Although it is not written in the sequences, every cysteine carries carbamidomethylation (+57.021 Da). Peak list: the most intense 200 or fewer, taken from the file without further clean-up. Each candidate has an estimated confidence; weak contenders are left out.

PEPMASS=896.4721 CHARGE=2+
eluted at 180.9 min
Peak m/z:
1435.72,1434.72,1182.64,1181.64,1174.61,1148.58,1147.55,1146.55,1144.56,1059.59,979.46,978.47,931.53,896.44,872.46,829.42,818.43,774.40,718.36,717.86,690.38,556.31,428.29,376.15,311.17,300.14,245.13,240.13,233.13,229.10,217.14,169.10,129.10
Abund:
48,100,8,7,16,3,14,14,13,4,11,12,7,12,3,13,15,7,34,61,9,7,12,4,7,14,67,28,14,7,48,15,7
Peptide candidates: {"MLIPYDQLQAETLTR": "99%"}
Elemental formula: C79H130N20O25S
Error: +3.3 ppm
Explained intensity: 66%
Bond coverage: 7 of 14
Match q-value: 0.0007
Neutral mass: 1790.930 Da
Peaks accounted for:
217.14,a2
245.13,b2
376.15,int. PYD
690.38,y6
717.86,y12++
718.36,y12++ 13C
774.40,y13++
818.43,y7
931.53,y8
1059.59,y9
1174.61,y10
1434.72,y12
1435.72,y12 13C

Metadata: Source organism: Pseudomonas putida KT2440. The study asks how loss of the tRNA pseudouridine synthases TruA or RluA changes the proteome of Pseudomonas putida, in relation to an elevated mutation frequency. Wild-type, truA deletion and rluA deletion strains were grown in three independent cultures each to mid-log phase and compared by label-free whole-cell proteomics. Sample details: strain: PaW85 (KT2440 isogenic); material: whole cells; genotype: truA deletion; medium: M9 glucose + casamino acids; time: mid-log phase. Digest: trypsin. The measurements were made on LTQ Orbitrap XL.